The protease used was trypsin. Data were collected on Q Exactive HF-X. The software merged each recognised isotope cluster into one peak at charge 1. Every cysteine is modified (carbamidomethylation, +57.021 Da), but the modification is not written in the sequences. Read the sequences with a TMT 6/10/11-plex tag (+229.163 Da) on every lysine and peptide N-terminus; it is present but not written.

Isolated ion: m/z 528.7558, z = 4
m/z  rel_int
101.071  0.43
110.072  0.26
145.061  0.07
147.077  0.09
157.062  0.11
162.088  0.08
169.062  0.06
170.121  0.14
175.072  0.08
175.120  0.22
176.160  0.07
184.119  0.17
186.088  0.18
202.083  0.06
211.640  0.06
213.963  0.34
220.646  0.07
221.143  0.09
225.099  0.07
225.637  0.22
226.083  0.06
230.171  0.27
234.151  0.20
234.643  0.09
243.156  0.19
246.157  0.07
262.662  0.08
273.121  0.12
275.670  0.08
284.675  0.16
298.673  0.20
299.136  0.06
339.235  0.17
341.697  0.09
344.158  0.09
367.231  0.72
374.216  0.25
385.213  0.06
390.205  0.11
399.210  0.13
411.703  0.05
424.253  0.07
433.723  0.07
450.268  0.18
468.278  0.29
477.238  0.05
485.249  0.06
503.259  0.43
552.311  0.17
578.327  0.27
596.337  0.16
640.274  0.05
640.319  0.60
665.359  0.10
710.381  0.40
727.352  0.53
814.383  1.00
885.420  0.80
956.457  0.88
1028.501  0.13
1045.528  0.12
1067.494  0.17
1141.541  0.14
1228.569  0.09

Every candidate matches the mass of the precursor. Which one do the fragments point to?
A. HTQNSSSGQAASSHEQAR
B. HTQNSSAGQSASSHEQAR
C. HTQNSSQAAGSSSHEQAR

Pick A, HTQNSSSGQAASSHEQAR.

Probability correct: 0.99
Fragment assignments: y1 (175.120) | y2 (246.157) | y3 (374.216) | y4 (503.259) | y5 (640.319) | y6 (727.352) | y7 (814.383) | y8 (885.420) | y9 (956.457) | y11 (1141.541) | y12 (1228.569) | b1 (367.231) | b1++ (184.119) | b2 (468.278) | b2++ (234.643) | b3 (596.337) | b3++ (298.673) | b4 (710.381) | b5++ (399.210) | b8 (1028.501) | y4-H2O (485.249) | y10-NH3 (1067.494) | b2-H2O (450.268) | b2-H2O++ (225.637) | b3-H2O (578.327) | b5-H2O++ (390.205) | b6-H2O++ (433.723) | b7-H2O++ (477.238) | a1 (339.235) | internal-SG (145.061) | internal-SS-CO (147.077) | internal-SS-H2O (157.062) | internal-SS (175.072) | internal-GQ (186.088) | internal-NS (202.083) | internal-SH (225.099) | internal-SGQ (273.121) | internal-TQN (344.158) | imm Q (101.071) | imm H (110.072) | whole tag (230.171)